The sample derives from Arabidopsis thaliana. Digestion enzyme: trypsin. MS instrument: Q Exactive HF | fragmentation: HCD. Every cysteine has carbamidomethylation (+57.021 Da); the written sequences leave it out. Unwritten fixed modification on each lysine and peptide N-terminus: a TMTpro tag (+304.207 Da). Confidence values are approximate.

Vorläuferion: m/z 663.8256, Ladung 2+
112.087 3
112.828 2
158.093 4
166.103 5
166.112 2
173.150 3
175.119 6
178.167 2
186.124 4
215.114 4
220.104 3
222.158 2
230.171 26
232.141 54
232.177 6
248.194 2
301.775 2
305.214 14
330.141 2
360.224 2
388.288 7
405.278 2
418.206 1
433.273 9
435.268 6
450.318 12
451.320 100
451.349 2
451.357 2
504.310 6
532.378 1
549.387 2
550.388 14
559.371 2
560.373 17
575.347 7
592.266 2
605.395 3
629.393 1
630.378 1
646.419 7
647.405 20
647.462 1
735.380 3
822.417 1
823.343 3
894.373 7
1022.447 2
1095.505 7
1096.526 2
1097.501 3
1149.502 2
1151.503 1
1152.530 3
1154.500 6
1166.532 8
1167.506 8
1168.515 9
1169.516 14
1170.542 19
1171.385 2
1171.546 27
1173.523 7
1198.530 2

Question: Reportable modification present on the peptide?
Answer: No reportable modification.

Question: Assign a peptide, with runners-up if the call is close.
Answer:
- QAACSSADGR (prob. 99%)

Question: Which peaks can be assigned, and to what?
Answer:
232.141  y2
305.214  cleaved tag
433.273  b1
894.373  y9
575.347  b3
1095.505  b8
175.119  y1
504.310  b2
158.093  y1-NH3
215.114  y2-NH3
112.087  immonium R-NH3
1152.530  b9
735.380  b4
823.343  y8
405.278  a1
592.266  y6
330.141  y3-NH3
822.417  b5
418.206  y4

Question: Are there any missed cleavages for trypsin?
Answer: There are none.

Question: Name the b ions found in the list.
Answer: b1, b2, b3, b4, b5, b8 and b9.

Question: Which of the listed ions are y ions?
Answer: y1, y2, y4, y6, y8 and y9.